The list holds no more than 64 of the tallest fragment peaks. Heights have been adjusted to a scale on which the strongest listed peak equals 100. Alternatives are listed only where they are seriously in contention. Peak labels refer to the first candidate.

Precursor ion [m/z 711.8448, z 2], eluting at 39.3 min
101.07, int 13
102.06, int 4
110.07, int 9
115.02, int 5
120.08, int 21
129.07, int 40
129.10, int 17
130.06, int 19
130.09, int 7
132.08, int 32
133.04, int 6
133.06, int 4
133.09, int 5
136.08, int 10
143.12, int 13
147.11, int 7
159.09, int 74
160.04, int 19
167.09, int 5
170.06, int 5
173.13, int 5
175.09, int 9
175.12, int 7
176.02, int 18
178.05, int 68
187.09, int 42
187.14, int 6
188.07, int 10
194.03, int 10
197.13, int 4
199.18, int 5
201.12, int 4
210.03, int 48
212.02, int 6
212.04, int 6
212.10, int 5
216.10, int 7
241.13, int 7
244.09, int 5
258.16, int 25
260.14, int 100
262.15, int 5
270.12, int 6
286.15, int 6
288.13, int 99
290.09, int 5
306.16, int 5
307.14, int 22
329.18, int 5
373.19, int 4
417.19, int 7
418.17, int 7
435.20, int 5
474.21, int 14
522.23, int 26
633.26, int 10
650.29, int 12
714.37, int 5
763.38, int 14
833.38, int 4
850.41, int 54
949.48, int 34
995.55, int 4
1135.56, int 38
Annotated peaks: 147.11 -> y1, 307.14 -> y2, 435.20 -> y3, 522.23 -> y4, 650.29 -> y5, 763.38 -> y6, 850.41 -> y7, 949.48 -> y8, 1135.56 -> y9, 288.13 -> b2, 474.21 -> b3, 129.10 -> y1-H2O, 130.09 -> y1-NH3, 418.17 -> y3-NH3, 633.26 -> y5-NH3, 373.19 -> y6-H2O^2, 833.38 -> y7-NH3, 417.19 -> y7-NH3^2, 270.12 -> b2-H2O, 260.14 -> a2, 173.13 -> int SL-CO, 201.12 -> int SL, 216.10 -> int QS, 258.16 -> int WV-CO, 286.15 -> int WV, 329.18 -> int SLQ, 101.07 -> immonium Q, 133.04 -> immonium C(cam), 159.09 -> immonium W
Plausible peptides:
#1 TWWVSLQSQC[Carbamidomethyl]K (99%)
Calculated monoisotopic mass: 1421.6762 Da; Error: -0.8 ppm; Share of listed intensity explained: 57%; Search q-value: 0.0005; From protein: GON domain-containing protein (A0A1I8G1P9); Species: Macrostomum lignano; Neutral mass: 1421.675 Da

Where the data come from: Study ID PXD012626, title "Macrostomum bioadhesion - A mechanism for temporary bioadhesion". Species: Macrostomum lignano. Protein digestion was performed with trypsin. The instrument was Q Exactive, and the fragmentation method was HCD.